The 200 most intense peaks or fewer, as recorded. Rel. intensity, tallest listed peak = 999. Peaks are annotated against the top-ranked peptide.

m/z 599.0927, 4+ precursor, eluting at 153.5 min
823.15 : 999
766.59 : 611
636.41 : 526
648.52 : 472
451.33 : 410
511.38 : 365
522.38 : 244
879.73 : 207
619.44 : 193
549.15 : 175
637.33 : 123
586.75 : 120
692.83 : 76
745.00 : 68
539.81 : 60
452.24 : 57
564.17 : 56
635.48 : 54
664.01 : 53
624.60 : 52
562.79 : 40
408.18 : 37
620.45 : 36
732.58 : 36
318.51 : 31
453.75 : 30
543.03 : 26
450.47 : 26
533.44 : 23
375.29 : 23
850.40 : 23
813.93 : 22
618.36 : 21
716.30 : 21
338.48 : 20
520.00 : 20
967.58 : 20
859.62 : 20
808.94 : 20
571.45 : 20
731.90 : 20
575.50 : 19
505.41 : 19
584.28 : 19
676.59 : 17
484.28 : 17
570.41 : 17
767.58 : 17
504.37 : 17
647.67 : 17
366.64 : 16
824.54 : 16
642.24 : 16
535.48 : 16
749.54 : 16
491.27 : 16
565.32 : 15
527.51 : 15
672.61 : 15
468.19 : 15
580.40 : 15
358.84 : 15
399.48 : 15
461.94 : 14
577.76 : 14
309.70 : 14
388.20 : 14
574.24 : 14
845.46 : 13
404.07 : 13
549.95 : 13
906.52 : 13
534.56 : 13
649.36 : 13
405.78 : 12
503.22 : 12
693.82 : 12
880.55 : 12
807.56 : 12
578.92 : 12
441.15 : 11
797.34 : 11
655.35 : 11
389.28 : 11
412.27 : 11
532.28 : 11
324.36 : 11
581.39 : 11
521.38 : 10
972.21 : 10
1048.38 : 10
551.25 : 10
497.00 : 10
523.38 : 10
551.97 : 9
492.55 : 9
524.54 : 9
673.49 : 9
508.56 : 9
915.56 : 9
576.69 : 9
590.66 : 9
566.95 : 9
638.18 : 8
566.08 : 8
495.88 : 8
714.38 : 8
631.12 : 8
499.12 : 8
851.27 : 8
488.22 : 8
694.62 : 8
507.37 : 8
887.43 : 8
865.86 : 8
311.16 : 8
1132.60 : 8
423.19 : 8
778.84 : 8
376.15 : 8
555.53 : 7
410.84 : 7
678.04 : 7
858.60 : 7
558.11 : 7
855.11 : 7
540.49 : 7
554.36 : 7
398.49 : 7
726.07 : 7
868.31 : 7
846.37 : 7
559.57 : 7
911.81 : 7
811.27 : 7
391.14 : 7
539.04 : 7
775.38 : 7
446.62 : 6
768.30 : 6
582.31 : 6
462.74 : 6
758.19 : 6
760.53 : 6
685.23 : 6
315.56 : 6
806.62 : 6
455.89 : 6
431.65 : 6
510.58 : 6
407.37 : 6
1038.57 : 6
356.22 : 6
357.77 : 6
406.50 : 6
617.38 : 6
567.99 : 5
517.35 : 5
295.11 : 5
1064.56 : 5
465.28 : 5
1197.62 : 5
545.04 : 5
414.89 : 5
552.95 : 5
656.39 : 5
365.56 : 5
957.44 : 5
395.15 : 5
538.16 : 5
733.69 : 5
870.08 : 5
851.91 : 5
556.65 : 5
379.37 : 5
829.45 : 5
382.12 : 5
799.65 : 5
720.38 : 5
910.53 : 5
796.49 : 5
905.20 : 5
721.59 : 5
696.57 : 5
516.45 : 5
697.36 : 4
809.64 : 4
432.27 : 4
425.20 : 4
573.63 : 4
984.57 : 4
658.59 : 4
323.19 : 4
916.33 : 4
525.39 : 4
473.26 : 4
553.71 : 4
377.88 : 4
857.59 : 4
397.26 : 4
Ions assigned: 451.33 -> y1, 522.38 -> y2, 636.41 -> y3, 375.29 -> y4++, 635.48 -> y8++, 859.62 -> y12++, 562.79 -> b8++, 692.83 -> b10++, 766.59 -> b11++, 823.15 -> b12++, 879.73 -> b13++, 618.36 -> y3-H2O, 813.93 -> b12-H2O++, 619.44 -> b9++ or y3-NH3, 452.24 -> y1 M+1, 523.38 -> y2 M+1, 637.33 -> y3 M+1
Potential peptides:
#1 (tmtpro)-AQATPDHVLFM(ox)LLNAK(tmtpro)	99%
PTMs: a TMTpro tag on the N-terminus, oxidation on M11 and a TMTpro tag on K16
Formula: C96[13C]14H179N23[15N]4O29S
Calculated monoisotopic mass: 2392.3434 Da
Error: -0.7 ppm
Explained intensity: 53%
Bonds covered: 8 of 15
Measured neutral mass: 2392.342 Da
Order not fixed by the main ion series: A1-T4, P5-V8, L9-F10

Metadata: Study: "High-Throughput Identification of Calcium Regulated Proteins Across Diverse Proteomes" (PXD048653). The origin of the sample is Homo sapiens. Experimental condition: strain: HEK293T; material: cell lysate, soluble fraction after heating; treatment: thermal gradient 42-62 °C (PISA); fraction: 3. Peptides were generated by digestion with trypsin. Run on Orbitrap Eclipse, fragmented with CID. Fragment tolerance: 0.5 m/z.